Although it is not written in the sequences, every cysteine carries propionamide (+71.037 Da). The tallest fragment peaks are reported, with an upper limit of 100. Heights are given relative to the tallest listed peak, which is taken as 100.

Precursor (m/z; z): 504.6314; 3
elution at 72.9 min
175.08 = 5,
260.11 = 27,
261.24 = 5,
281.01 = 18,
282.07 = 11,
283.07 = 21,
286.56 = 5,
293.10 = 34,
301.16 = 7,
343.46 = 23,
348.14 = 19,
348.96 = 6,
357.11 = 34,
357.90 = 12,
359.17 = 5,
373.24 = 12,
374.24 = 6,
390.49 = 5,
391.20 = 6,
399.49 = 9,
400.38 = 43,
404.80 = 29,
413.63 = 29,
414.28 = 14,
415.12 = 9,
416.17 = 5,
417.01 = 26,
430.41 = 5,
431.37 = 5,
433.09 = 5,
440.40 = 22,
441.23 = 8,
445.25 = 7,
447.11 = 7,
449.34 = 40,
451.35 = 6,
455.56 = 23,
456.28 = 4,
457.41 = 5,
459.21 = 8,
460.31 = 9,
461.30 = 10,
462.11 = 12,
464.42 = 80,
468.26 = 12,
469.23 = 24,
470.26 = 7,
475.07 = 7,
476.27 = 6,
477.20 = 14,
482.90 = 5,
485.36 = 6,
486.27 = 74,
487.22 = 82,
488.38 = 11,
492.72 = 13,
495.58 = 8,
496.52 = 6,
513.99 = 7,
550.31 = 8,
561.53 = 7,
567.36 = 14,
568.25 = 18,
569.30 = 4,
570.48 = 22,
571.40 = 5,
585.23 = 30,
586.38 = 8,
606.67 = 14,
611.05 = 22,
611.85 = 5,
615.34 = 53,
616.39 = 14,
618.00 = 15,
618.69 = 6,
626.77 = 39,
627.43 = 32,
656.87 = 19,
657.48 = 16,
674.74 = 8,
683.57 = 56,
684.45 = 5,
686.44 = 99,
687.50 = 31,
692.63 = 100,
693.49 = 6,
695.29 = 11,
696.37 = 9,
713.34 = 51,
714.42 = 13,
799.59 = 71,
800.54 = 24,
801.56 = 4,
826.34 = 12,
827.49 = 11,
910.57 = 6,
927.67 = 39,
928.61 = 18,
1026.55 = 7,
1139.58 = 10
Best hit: GAATNAVQIAELLIK - very strong, 98%
PTMs: none; Calculated monoisotopic mass: 1510.8719 Da; Mass error: +0.3 ppm; Bond coverage: 10 of 14; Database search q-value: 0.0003
Identified fragments:
ion	m/z
y2	260.11
y3	373.24
y5	615.34
y6	686.44
y7	799.59
y7(2+)	400.38
y8	927.67
y8(2+)	464.42
y11(2+)	606.67
y12(2+)	656.87
y13(2+)	692.63
b4	301.16
b7	585.23
b7(2+)	293.10
b8	713.34
b8(2+)	357.11
b9	826.34
b9(2+)	413.63
b10(2+)	449.34
b12	1139.58
b12(2+)	570.48
b13(2+)	626.77
b14(2+)	683.57
b4-18	283.07
b8-18	695.29
b8-18(2+)	348.14
b9-18(2+)	404.80
b10-18(2+)	440.40
b13-18(2+)	618.00
b6-18 or y4-18	468.26
b6-17 or y4-17	469.23
y4 or b6	486.27
b7 iso1	586.38
y5 iso1	616.39
y6 iso1	687.50
b8 iso1	714.42
y7 iso1	800.54
y8 iso1	928.61

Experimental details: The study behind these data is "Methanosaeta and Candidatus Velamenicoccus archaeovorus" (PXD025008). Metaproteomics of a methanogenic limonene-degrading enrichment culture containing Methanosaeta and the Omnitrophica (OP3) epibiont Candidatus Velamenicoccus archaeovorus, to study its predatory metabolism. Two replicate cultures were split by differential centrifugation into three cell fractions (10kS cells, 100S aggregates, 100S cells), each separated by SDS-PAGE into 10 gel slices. The sample: run type: fraction series; organism: Methanosaeta and Candidatus Velamenicoccus archaeovorus (enrichment culture); material: cells; medium: methanogenic medium with limonene as carbon source; extract: 10 000 S pellet (10kS cells); fraction: gel slice 10. The peptides result from digestion with trypsin. Instrument: LTQ Orbitrap Velos, CID. Low-resolution MS/MS; allow 0.5 m/z on fragment masses.